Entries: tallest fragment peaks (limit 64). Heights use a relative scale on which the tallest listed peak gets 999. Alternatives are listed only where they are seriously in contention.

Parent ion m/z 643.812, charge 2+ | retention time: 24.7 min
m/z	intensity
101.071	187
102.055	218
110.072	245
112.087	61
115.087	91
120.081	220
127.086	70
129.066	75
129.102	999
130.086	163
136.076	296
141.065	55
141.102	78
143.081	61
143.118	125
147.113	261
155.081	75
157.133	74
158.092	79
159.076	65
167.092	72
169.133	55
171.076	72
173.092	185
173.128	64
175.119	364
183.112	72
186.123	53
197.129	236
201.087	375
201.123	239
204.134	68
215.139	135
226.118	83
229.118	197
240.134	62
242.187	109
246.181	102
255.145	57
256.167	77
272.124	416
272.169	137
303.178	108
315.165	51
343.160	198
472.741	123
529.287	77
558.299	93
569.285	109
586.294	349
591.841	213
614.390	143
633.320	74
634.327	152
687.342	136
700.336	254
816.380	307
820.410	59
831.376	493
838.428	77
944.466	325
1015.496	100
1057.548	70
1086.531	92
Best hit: AEAAIMNPGEQR
Confidence in the match: very strong, 99%
Mods: none
Monoisotopic mass: 1285.6085 Da
Backbone bonds with an ion: 8 of 11
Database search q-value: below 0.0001
Protein: Clathrin heavy chain linker core motif domain-containing protein (PTTT1_LOCUS16091, A0A8J9S407)
Location: 50-61
Residues whose order the peaks leave open: A1-E2, P8-E10
Ion assignments:
831.376 y7+
272.124 b3+
201.087 b2+
175.119 y1+
586.294 y5+
944.466 y8+
700.336 y6+
102.055 imm(E)
343.160 b4+
101.071 imm(Q)
173.092 a2+
303.178 y2+
1015.496 y9+
1086.531 y10+
158.092 y1-NH3+
256.167 internal AAI
112.087 imm(R-NH3)
315.165 a4+

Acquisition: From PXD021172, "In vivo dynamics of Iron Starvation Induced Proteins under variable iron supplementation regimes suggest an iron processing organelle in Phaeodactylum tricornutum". Derived from Phaeodactylum tricornutum. Recorded for this sample: material: cells. Peptides were produced with trypsin as the protease. Instrument = Q Exactive Plus.